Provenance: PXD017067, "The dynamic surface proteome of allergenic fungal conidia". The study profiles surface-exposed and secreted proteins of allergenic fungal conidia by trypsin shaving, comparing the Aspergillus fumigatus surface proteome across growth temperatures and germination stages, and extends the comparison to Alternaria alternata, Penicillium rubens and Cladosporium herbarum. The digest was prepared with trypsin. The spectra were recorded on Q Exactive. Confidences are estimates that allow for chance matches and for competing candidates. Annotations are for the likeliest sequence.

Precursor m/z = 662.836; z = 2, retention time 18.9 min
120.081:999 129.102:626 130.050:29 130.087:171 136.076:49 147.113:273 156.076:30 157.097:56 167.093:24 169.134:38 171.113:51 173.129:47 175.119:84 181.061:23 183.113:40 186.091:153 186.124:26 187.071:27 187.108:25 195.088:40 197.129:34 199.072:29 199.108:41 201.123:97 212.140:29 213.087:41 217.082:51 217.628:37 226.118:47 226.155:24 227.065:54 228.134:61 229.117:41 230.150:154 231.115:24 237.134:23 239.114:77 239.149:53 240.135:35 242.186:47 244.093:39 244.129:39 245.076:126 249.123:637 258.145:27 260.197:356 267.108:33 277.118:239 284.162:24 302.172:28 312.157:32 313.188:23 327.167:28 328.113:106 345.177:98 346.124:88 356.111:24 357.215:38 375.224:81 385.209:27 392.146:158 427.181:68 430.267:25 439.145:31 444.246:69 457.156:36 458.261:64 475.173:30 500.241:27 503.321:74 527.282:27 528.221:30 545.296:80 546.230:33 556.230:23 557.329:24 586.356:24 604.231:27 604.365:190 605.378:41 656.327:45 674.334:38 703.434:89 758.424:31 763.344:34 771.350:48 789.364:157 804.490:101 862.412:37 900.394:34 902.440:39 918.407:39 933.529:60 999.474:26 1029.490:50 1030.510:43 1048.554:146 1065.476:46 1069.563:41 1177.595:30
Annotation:
147.113,y1
260.197,y2
375.224,y3
503.321,y4
604.365,y5
703.434,y6
804.490,y7
933.529,y8
1048.554,y9
1177.595,y10
277.118,b2
392.146,b3
1065.476,b9
129.102,y1-H2O
130.087,y1-NH3
242.186,y2-H2O
357.215,y3-H2O
586.356,y5-H2O
458.261,y8-H2O^2+
604.231,b5-H2O
249.123,a2
173.129,internal TV-CO
183.113,internal TV-H2O
201.123,internal TV
212.140,internal TK-H2O
217.082,internal ED-CO
227.065,internal ED-H2O
229.117,internal DI
230.150,internal TK
244.129,internal KD
245.076,internal ED
284.162,internal TVT-H2O
302.172,internal TVT
327.167,internal TKD-H2O
328.113,internal DET-H2O
345.177,internal TKD
346.124,internal DET
430.267,internal TVTK
444.246,internal VTKD
120.081,immonium F
Peptide call: FEDETVTKDIK (high)
Mods: none; Molecular formula: C58H93N13O22; Calculated mass: 1323.6558 Da; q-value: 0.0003; From protein: non-chaperonin molecular chaperone ATPase (AA0117_g8627, A0A177DPM7); Protein positions: 81-91; Neutral mass: 1323.657 Da; Stretches of unproven order: none